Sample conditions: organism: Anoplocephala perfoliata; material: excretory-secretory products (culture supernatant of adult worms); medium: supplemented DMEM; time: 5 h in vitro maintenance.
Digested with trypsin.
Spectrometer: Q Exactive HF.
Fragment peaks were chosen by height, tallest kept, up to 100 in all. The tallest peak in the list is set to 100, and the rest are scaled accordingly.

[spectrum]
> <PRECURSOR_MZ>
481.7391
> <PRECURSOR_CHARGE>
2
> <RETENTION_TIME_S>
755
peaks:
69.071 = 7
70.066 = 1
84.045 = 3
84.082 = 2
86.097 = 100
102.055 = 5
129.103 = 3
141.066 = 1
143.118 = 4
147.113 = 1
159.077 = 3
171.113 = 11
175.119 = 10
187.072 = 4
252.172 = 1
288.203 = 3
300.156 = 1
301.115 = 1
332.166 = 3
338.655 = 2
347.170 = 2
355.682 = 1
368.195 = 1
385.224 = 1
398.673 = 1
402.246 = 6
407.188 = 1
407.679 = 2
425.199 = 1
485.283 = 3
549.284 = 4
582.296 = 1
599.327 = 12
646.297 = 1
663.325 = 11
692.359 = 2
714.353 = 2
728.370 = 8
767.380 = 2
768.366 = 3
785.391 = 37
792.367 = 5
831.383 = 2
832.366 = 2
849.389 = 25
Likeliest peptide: IGENM(+15.99)NIR (very strong)
Mods: oxidation on M5
Theoretical neutral mass: 961.4651 Da
Matched intensity: 88%
Bonds covered: 7 of 7
Residues the ladder does not order: none
Ion assignments:
175.119	y1
288.203	y2
402.246	y3
549.284	y4
663.325	y5
332.166	y5++
792.367	y6
849.389	y7
425.199	y7++
171.113	b2
300.156	b3
385.224	y3-NH3
485.283	y4-CH4SO
599.327	y5-CH4SO
646.297	y5-NH3
728.370	y6-CH4SO
785.391	y7-CH4SO
831.383	y7-H2O
832.366	y7-NH3
143.118	a2
159.077	GE-CO internal
187.072	GE internal
301.115	GEN internal
84.045	Imm-E-H2O
86.097	Imm-L/I
102.055	Imm-E